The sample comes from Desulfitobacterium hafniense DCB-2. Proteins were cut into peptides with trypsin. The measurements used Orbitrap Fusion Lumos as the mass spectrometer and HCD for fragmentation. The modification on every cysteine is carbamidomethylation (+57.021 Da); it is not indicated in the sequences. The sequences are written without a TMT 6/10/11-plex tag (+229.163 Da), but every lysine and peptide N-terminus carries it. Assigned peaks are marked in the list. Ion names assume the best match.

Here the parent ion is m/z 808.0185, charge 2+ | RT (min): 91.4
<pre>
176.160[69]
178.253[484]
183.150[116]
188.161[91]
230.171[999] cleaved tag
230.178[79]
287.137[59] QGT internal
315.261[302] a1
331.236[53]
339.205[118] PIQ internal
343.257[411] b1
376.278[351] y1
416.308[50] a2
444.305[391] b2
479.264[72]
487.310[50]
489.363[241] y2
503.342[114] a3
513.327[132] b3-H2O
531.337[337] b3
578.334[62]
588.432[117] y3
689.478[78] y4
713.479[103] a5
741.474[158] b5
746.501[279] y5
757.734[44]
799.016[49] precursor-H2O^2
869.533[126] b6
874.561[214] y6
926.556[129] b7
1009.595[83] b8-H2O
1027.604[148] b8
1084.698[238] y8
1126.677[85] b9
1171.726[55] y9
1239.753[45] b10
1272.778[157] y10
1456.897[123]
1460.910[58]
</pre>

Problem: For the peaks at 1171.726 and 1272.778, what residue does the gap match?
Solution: The separation is 101.052, consistent with threonine (T) at residue mass 101.048.

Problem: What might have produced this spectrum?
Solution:
* ITSPIQGTVIK	99%

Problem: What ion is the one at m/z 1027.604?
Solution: m/z 1027.604 is b8: the first 8 residues (ITSPIQGT), charge 1+.

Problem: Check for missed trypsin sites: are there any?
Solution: Count: 0.

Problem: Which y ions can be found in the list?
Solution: y1, y2, y3, y4, y5, y6, y8, y9 and y10.